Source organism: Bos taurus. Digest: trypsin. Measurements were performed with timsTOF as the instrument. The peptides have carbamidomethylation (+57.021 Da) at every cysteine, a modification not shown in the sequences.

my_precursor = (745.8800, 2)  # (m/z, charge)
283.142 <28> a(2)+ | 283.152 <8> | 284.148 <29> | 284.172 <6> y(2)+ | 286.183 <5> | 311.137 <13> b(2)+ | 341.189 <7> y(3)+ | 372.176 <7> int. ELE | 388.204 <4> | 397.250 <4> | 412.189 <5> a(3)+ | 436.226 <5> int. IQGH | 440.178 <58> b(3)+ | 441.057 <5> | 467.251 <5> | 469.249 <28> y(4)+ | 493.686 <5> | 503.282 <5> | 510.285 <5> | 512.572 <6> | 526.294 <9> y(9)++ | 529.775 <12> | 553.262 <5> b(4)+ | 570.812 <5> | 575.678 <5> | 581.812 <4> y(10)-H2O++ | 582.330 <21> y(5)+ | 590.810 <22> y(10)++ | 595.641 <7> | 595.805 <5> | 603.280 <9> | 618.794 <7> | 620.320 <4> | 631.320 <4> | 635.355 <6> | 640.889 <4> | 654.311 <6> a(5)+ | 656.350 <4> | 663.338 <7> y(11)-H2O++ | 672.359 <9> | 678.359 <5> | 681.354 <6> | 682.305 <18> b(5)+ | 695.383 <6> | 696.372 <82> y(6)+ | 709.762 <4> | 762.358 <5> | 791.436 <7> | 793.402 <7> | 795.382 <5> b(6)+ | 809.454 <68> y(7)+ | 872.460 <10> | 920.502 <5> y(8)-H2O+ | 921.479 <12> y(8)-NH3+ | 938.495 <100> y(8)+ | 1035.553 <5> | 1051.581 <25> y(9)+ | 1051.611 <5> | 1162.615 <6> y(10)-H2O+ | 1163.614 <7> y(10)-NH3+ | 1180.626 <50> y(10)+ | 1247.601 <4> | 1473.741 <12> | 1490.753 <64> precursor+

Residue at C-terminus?
It is lysine (K).

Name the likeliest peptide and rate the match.
- FYELELNIQGHK: 0.99

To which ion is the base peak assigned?
m/z 938.495 corresponds to y(8)+, i.e. the last 8 residues (ELNIQGHK), charge 1+.